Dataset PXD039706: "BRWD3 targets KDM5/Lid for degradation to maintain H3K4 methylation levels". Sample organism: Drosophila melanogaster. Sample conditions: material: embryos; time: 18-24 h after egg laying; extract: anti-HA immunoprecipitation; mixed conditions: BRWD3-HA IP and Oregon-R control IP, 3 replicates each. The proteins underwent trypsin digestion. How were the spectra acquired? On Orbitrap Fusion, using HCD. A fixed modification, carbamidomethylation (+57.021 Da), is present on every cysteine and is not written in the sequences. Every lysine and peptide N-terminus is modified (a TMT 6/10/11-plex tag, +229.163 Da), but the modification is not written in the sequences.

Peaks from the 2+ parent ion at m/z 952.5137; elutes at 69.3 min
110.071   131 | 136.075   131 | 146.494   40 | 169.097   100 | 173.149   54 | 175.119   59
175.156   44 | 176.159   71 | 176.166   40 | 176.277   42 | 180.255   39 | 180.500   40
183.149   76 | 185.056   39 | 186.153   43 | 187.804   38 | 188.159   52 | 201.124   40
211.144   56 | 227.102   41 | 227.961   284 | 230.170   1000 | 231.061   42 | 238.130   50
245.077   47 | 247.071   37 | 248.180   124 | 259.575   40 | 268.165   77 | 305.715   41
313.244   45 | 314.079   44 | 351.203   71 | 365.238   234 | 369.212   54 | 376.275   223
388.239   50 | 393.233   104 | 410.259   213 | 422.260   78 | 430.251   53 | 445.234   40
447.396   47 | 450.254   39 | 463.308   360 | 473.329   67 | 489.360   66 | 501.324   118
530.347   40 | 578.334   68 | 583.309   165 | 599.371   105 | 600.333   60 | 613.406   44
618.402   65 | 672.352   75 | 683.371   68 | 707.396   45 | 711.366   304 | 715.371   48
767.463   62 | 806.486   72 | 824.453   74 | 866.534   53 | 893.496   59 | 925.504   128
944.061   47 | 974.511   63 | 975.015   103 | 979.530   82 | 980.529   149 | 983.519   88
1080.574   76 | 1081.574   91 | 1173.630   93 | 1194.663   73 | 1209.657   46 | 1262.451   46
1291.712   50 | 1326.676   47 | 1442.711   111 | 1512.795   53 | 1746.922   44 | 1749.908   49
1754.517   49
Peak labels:
| m/z | ion |
|---|---|
| 136.075 | imm(Y) |
| 230.170 | intact tag |
| 365.238 | a1 |
| 376.275 | y1 |
| 393.233 | b1 |
| 463.308 | y2 |
| 578.334 | y3 |
| 583.309 | b2 |
| 683.371 | a3 |
| 711.366 | b3 |
| 824.453 | b4 |
| 925.504 | b5 |
| 979.530 | y7 |
| 1080.574 | y8 |
| 1081.574 | y8 isotope |
| 1326.676 | b9 |
Top candidate: YW(+3.99)QLTSSNLDSK
Conf.: 90%
PTMs: oxidation to kynurenine on W2; Elemental formula: C79[13C]8H136N18[15N]2O27; Explained intensity: 41%; Cleavages seen: 8 of 11; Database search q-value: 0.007; Observed mass: 1903.013 Da